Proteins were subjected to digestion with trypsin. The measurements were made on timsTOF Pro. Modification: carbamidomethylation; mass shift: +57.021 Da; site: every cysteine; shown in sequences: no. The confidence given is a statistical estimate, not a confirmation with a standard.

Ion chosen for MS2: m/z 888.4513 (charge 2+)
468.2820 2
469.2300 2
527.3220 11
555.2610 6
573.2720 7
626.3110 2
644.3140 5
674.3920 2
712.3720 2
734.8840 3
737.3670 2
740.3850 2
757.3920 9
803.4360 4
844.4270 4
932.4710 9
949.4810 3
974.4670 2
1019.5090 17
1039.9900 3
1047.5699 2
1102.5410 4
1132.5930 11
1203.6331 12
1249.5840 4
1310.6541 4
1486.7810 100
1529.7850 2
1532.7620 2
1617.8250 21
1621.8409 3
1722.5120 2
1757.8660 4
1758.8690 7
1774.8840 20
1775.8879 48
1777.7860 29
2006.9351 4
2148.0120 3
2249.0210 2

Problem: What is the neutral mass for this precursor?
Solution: Mass (neutral) 1774.888 Da, computed as (m/z − 1.00728) × 2.

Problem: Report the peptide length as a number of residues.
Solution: Number of residues: 17.

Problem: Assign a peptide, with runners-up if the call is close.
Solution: SAMPSVALSEEFPSVPK, 99%

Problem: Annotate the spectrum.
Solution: 527.3220 (y5), 674.3920 (y6), 803.4360 (y7), 932.4710 (y8), 1019.5090 (y9), 1132.5930 (y10), 1203.6331 (y11), 1486.7810 (y14), 1617.8250 (y15), 573.2720 (b6), 644.3140 (b7), 757.3920 (b8), 844.4270 (b9), 1249.5840 (b12), 734.8840 (y14-H2O^2), 555.2610 (b6-H2O), 1775.8879 (parent), 468.2820 (internal-PSVAL)

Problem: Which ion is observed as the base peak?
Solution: m/z 1486.7810 represents y14, namely the last 14 residues (PSVALSEEFPSVPK), charge 1+.

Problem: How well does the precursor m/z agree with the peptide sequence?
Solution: Computed m/z 888.4478, giving +3.9 ppm error.